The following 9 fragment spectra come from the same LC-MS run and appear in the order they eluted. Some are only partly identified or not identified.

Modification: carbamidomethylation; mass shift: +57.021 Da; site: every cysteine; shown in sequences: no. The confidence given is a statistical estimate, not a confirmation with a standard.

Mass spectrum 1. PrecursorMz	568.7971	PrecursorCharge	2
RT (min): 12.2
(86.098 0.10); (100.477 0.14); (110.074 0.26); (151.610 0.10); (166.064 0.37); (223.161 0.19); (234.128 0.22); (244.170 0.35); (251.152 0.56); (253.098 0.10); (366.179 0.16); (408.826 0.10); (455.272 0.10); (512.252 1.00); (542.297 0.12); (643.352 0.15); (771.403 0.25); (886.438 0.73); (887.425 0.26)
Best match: not identified

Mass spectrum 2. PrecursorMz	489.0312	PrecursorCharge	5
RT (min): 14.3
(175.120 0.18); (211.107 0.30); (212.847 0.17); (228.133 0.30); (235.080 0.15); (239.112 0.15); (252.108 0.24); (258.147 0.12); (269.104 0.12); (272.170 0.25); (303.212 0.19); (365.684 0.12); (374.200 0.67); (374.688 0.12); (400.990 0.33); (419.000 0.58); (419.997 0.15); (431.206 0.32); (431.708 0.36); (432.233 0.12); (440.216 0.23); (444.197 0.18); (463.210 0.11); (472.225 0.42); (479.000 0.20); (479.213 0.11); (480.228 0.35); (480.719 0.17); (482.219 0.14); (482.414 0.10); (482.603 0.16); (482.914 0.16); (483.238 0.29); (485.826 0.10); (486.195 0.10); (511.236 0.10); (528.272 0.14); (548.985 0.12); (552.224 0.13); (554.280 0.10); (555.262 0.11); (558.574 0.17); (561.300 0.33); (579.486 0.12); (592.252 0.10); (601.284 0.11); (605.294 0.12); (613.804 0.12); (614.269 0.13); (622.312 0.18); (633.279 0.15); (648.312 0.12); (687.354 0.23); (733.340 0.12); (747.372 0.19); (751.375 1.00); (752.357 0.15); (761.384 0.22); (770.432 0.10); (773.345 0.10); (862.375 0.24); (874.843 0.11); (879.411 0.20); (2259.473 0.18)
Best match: no peptide assigned

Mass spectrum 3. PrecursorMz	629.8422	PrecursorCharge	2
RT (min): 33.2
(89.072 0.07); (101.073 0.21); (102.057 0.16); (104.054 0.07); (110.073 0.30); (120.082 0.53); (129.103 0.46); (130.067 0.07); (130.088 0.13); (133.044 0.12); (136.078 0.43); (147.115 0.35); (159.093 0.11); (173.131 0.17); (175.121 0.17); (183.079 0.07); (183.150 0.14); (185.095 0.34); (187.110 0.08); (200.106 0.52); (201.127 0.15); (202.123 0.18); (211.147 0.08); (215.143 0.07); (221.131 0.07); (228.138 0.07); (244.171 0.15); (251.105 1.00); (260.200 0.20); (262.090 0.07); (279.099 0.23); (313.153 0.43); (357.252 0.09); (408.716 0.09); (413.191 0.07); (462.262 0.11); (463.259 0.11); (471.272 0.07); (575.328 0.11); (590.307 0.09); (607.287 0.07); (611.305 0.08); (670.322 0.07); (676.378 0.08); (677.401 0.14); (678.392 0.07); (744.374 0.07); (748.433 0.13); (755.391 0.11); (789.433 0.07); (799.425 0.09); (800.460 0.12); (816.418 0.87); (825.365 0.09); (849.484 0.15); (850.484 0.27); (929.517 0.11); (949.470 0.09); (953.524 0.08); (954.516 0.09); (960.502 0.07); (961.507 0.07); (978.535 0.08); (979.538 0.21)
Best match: none found

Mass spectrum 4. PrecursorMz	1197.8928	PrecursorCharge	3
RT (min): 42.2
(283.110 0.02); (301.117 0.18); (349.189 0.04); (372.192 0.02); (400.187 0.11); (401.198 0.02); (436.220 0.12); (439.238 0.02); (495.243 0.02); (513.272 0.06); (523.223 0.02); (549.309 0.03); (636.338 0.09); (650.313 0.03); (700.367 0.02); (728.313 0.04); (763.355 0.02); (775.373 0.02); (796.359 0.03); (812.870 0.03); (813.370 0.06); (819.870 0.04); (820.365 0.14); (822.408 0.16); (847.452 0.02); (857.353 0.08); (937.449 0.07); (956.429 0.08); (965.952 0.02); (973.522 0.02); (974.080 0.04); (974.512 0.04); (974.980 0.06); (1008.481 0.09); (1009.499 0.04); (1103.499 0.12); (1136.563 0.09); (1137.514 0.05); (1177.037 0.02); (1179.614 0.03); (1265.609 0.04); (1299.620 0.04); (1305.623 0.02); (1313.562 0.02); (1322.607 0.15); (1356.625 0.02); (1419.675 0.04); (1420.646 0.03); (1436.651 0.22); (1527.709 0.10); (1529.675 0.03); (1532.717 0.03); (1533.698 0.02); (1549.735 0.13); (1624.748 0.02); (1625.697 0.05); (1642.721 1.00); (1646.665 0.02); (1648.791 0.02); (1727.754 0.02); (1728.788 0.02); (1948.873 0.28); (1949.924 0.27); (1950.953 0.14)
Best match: no reliable match

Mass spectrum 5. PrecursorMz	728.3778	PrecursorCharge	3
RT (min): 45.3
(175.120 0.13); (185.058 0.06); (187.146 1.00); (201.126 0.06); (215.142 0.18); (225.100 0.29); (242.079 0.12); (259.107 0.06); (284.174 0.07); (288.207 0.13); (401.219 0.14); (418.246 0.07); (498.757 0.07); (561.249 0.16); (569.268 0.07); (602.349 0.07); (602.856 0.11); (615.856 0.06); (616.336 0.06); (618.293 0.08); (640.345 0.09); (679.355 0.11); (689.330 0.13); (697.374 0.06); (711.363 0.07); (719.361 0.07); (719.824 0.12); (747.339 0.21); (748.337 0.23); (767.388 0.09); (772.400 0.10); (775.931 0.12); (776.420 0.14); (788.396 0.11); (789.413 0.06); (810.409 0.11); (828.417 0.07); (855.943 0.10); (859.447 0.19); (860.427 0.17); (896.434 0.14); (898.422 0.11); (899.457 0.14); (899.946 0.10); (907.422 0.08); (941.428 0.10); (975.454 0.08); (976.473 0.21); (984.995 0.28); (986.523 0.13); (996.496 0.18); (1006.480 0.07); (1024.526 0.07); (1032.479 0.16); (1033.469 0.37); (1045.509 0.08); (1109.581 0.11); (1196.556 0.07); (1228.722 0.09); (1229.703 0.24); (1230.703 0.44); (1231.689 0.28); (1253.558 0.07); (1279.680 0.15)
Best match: AVMNGLAPGSNGQDKATADPLR [55%]
Matched peaks:
b_21-NH3^2+ 996.496
y_9 986.523
y_2 288.207
y_1 175.120
y_17^2+ 855.943
b_6-NH3 569.268

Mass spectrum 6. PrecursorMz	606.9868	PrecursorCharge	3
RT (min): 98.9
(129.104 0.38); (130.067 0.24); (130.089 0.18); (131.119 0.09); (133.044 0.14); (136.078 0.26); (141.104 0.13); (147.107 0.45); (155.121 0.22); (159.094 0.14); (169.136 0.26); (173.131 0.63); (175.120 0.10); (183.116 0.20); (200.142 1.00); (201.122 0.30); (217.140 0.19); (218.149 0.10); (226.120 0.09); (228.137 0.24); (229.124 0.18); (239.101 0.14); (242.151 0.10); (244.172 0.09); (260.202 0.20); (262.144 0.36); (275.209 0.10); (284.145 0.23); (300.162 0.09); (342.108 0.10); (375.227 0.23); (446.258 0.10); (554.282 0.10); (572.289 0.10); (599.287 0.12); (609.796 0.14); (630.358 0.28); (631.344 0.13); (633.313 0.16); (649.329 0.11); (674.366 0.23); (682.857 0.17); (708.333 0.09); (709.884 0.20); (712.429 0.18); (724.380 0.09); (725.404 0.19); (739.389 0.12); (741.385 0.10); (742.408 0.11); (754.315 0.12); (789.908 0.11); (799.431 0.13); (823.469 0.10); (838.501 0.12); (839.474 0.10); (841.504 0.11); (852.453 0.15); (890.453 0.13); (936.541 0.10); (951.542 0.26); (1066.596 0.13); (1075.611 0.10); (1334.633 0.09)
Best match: unidentified

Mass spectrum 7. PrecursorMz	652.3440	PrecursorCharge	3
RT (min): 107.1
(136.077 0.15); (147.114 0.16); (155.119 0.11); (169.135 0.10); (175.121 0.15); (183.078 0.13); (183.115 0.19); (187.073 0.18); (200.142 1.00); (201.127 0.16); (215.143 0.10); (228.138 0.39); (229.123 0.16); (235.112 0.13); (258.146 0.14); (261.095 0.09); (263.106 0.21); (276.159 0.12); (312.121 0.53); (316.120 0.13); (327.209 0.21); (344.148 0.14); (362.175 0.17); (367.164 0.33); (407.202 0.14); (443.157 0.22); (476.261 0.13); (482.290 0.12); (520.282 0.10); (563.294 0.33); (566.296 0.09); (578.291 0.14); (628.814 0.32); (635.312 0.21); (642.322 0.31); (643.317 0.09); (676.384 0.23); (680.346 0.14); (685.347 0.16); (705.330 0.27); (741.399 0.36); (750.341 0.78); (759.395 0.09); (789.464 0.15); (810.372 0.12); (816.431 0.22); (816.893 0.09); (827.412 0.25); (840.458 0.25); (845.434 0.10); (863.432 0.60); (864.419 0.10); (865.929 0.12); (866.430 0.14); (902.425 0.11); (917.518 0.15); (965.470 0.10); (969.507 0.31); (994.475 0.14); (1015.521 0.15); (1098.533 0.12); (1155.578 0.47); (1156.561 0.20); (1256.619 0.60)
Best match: no peptide assigned

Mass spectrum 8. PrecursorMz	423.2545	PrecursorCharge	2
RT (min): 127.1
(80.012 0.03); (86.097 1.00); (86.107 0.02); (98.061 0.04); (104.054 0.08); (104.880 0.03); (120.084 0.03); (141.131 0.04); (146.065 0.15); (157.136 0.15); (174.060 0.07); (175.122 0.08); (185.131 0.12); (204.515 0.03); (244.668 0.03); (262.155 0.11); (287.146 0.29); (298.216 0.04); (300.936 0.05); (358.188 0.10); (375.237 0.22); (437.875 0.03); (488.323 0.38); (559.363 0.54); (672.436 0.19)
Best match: [Acetyl]-MLALISR [90%]
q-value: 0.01
Matched peaks:
immonium L/I 86.097
y_5 559.363
y_4 488.323
b_2 287.146
y_3 375.237
y_6 672.436
internal LA-CO 157.136
a_1 146.065
internal LA 185.131
y_2 262.155
b_3 358.188
y_1 175.122
immonium M 104.054
b_1 174.060
internal LAL 298.216
y_4^2+ 244.668

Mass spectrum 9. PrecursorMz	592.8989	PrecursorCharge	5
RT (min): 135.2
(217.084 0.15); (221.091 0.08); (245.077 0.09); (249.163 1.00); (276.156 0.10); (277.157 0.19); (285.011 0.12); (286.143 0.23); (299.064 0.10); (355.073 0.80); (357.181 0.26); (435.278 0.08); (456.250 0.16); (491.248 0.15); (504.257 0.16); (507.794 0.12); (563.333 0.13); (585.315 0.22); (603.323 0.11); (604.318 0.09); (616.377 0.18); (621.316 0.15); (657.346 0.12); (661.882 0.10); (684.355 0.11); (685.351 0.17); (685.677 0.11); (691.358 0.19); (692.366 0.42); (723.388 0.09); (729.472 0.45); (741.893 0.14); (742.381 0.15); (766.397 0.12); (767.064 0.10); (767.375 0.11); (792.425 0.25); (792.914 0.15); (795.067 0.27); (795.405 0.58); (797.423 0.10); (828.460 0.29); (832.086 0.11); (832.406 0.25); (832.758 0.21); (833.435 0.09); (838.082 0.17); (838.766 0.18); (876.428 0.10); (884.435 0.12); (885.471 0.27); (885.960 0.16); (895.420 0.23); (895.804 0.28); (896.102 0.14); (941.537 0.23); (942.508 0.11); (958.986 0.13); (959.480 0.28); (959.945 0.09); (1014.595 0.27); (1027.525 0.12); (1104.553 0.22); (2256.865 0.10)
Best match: LYGDESELHFWTVAAHYLHSLSQEK [99%]
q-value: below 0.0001
Matched peaks:
a_2 249.163
y_20^3+ isotope 795.405
y_12^2+ 692.366
y_16^2+ isotope 959.480
y_20^3+ 795.067
y_14^2+ 792.425
y_23^3+ 895.420
y_9 1104.553
y_6 691.358
b_2 277.157
y_17^3+ 685.351
y_21^3+ 838.082
y_4 491.248
y_10^2+ 621.316
y_13^2+ 741.893
y_16^2+ 958.986
y_17^2+ 1027.525
y_22^3+ 876.428
y_2 276.156

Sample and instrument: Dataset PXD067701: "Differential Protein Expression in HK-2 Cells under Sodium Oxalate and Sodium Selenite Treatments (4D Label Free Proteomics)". Species: Homo sapiens. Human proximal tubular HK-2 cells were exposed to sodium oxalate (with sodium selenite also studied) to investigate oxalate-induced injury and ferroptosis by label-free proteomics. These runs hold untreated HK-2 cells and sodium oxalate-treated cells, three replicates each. Recorded for this sample: strain: HK-2; material: cells. Protease: trypsin. Spectra from Q Exactive, fragmentation method HCD.